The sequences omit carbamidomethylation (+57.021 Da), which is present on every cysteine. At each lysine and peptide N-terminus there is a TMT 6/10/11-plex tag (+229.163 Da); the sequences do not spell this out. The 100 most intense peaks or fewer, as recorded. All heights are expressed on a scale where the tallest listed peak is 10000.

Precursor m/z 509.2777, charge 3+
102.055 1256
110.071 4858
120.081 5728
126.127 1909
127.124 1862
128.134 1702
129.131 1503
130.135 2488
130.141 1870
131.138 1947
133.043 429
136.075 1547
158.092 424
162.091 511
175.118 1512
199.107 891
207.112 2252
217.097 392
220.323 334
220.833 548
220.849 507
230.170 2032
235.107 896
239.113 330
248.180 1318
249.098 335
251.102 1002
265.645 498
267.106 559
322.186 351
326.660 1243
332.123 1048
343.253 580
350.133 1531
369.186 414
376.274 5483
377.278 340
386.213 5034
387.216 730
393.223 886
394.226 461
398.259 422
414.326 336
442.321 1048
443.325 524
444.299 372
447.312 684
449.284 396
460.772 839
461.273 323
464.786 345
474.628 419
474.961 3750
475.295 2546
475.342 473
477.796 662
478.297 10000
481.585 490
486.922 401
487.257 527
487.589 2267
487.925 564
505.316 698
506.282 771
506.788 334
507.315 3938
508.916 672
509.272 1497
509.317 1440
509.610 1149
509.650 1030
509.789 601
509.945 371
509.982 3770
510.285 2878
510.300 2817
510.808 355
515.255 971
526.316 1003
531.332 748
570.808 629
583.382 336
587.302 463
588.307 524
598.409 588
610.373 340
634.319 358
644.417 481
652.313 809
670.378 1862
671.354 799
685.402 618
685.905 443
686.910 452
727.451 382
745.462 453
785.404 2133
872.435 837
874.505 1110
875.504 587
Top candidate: TISLTEHEPGGR
Match confidence: 0.99
Modified residues: only the fixed ones | Elemental formula: C62[13C]4H109N18[15N]O22 | Bonds covered: 8 of 11 | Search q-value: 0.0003 | Precursor neutral mass: 1524.811 Da | Order not fixed by the main ion series: T1-I2, P9-G11
Fragment matches:
102.055,imm(E)
110.071,imm(H)
126.127,reporter ion
127.124,reporter ion
128.134,reporter ion
129.131,reporter ion
130.135,reporter ion
130.141,reporter ion
131.138,reporter ion
158.092,y1-NH3
175.118,y1
230.170,tag ion
326.660,y6(2+)
369.186,y4-NH3
386.213,y4
387.216,y4 13C
444.299,b2
506.282,b7(2+)
506.788,b7(2+) 13C
509.272,p(3+)
509.610,p(3+) 13C
509.945,p(3+) 13C2
515.255,y5
531.332,b3
570.808,b8(2+)
644.417,b4
652.313,y6
727.451,b5-H2O
745.462,b5
874.505,b6
875.504,b6 13C

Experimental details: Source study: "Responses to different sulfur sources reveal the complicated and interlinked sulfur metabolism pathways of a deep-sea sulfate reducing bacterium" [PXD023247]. In terms of species, the sample is from Oceanidesulfovibrio marinus. Experimental condition: run type: fraction series; strain: CS1; material: cells. enzyme=trypsin. Which instrument and fragmentation? Q Exactive Plus and HCD.